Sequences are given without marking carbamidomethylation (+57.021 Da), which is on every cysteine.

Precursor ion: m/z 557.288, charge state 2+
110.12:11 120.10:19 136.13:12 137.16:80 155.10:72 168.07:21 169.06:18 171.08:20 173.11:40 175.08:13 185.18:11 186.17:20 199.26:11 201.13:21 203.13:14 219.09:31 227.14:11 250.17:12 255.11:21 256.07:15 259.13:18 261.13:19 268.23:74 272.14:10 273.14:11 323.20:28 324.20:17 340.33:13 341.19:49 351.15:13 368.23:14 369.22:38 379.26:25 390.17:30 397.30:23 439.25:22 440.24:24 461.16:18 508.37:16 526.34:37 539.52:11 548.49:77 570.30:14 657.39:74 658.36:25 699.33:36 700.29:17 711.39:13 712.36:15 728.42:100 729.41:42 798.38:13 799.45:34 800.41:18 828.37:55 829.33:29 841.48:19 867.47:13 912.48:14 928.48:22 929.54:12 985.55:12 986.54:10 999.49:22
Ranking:
* QGSLAMEELK(+8) (confidence 99%)
PTMs: a heavy SILAC label on K10
Monoisotopic mass: 1112.5627 Da
Bonds covered: 9 of 9
Source protein: Leukosialin (SPN, P16150)
Location: 353-362
Measured neutral mass: 1112.561 Da
Order not fixed by the main ion series: none
Labelled peaks:
110.12 11 none
120.10 19 none
136.13 12 none
137.16 80 y1-H2O+
155.10 72 y1+
168.07 21 b2-H2O+
169.06 18 none
171.08 20 none
173.11 40 none
175.08 13 none
185.18 11 none
186.17 20 b2+
199.26 11 none
201.13 21 none
203.13 14 none
219.09 31 none
227.14 11 none
250.17 12 y2-H2O+
255.11 21 b3-H2O+
256.07 15 none
259.13 18 none
261.13 19 none
268.23 74 y2+
272.14 10 none
273.14 11 b3+
323.20 28 none
324.20 17 none
340.33 13 none
341.19 49 none
351.15 13 none
368.23 14 b4-H2O+
369.22 38 b4-NH3+
379.26 25 y3-H2O+
390.17 30 none
397.30 23 y3+
439.25 22 b5-H2O+
440.24 24 b5-NH3+
461.16 18 none
508.37 16 y4-H2O+
526.34 37 y4+
539.52 11 none
548.49 77 prec-H2O++
570.30 14 b6-H2O+
657.39 74 y5+
658.36 25 y5+ isotope
699.33 36 b7-H2O+
700.29 17 none
711.39 13 y6-NH3+
712.36 15 none
728.42 100 y6+
729.41 42 y6+ isotope
798.38 13 none
799.45 34 none
800.41 18 none
828.37 55 b8-H2O+
829.33 29 none
841.48 19 y7+
867.47 13 none
912.48 14 none
928.48 22 y8+
929.54 12 y8+ isotope
985.55 12 y9+
986.54 10 y9+ isotope
999.49 22 none

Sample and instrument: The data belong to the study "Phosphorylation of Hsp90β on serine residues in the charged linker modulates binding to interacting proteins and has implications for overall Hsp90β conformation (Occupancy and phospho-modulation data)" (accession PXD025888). Sample organism: Homo sapiens. Acquired on Orbitrap Fusion. Fragment masses are of low resolution, good to about 0.5 m/z.